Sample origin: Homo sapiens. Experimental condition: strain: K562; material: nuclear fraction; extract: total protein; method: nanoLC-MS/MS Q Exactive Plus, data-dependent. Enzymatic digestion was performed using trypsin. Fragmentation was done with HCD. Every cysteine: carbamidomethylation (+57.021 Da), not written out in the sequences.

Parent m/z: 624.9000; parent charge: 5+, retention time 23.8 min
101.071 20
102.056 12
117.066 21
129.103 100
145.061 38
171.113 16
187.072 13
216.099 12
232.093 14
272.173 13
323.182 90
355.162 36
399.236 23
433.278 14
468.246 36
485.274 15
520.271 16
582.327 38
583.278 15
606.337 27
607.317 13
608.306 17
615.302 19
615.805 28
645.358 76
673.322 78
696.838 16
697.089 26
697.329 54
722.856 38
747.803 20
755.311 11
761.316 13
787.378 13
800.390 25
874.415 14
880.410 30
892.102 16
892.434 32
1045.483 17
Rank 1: SGSSQELDVKPSASPQERSESDSSPDSKAK (high)
PTMs: none; Molecular formula: C125H206N38O55; Monoisotopic mass: 3119.4491 Da; Share of listed intensity explained: 52%; Species: Homo sapiens; Order taken from the database: S1-G2, S4-Q5, E6-K10, P11-S12, A13-S14, P15-E17, R18-S24, P25-D26, S27-K30
Annotated peaks:
433.278,y4
645.358,y6
323.182,y6(2+)
697.329,y13(2+)
874.415,y16(2+)
583.278,y16(3+)
1045.483,y20(2+)
892.102,y25(3+)
145.061,b2
232.093,b3
608.306,b12(2+)
129.103,y1-H2O
117.066,a2
355.162,internal PQE
101.071,Q immonium
102.056,E immonium
892.434,y25(3+)+i